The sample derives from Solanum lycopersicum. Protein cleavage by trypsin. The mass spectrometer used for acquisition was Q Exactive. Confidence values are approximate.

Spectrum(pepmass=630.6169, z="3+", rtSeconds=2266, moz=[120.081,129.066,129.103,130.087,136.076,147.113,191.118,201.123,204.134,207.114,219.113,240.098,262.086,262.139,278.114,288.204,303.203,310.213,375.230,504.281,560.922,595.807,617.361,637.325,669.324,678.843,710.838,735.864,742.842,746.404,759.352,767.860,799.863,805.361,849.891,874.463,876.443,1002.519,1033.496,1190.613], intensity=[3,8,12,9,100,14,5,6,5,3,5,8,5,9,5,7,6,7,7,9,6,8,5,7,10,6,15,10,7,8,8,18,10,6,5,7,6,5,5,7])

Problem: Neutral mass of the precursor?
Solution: (m/z − 1.00728) × 3 = 1888.829 Da.

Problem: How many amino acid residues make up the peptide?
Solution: It contains 16 residues.

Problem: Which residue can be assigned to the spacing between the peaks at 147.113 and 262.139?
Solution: The step is 115.026; aspartate (D) has residue mass 115.027 and matches it.

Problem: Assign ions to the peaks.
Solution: 147.11 y1 +K; 262.14 y2 +D; 876.44 y7; 1190.61 y10 +SNL; 595.81 y10 2+; 669.32 y11 2+ +M[Oxidation]; 742.84 y12 2+ +M[Oxidation]; 799.86 y13 2+ +N; 129.07 b2 +GA; 129.10 y1-H2O; 130.09 y1-NH3; 637.33 y11-CH4SO 2+; 710.84 y12-CH4SO 2+; 767.86 y13-CH4SO 2+; 201.12 LS internal; 262.09 NM[Oxidation] internal; 278.11 YN internal; 136.08 imm. Y

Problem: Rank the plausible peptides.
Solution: {"GAYNM[Oxidation]M[Oxidation]SNLSREELDK": 0.99}